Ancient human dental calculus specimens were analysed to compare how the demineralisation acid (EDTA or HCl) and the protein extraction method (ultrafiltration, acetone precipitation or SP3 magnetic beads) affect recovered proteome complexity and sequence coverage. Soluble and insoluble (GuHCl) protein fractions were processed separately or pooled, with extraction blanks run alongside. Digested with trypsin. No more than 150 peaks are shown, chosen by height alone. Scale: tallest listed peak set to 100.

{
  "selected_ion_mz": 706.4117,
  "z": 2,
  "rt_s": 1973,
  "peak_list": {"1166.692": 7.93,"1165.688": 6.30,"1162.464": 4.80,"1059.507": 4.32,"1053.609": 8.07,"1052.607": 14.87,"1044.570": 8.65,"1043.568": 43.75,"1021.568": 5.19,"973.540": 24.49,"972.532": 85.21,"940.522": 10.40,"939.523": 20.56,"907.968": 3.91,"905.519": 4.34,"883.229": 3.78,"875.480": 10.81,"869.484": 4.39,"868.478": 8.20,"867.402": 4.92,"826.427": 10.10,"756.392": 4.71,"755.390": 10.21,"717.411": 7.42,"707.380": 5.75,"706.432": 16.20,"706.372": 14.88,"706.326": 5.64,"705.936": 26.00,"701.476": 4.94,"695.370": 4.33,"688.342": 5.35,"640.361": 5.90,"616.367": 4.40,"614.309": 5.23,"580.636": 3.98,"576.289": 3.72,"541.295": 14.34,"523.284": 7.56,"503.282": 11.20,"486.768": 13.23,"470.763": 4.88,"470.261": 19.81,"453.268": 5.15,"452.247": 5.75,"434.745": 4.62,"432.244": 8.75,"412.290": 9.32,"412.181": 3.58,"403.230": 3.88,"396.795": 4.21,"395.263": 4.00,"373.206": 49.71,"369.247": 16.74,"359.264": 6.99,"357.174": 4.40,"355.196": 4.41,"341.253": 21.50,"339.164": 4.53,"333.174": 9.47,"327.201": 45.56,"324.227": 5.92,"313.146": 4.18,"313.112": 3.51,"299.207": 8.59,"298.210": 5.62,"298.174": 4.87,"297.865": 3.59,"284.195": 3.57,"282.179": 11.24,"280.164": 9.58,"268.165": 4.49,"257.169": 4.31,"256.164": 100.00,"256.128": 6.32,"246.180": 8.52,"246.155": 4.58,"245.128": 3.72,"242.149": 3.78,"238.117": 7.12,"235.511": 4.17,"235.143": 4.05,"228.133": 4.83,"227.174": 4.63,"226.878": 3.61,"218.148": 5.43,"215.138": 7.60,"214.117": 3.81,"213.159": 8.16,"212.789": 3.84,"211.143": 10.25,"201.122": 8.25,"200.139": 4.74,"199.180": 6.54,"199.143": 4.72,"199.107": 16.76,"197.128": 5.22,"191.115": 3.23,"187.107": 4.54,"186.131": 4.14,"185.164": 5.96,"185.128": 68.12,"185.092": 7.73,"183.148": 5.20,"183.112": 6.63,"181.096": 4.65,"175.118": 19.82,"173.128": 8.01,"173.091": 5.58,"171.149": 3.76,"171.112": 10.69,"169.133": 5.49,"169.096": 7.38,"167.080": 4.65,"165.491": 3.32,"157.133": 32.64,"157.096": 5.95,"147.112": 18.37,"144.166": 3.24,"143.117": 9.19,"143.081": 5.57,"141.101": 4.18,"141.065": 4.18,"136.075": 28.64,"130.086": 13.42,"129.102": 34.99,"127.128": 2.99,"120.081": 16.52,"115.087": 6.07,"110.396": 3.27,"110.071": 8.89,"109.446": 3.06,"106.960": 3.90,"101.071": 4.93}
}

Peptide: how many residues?
15 residues in total.

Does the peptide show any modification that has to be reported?
No.

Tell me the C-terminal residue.
Lysine (K).

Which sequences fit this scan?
{"LAAIAPSATLAVDAK": "99%"}

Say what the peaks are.
y1-H2O	129.102
y1-NH3	130.086
y1	147.112
a2	157.133
b2	185.128
b2 isotope	186.131
y2-H2O	200.139
y2-NH3	201.122
y2	218.148
internal-APS-H2O	238.117
internal-APS	256.128
b3	256.164
b3 isotope	257.169
internal-IAP	282.179
internal-LAV	284.195
internal-AAIA	327.201
y3	333.174
a4	341.253
internal-PSAT	357.174
b4	369.247
internal-SATL	373.206
y4	432.244
internal-PSATL	470.261
y10++	486.768
y5	503.282
internal-PSATLA	541.295
y6	616.367
y7	717.411
y9	875.480
y10	972.532
y10 isotope	973.540
y11	1043.568
y11 isotope	1044.570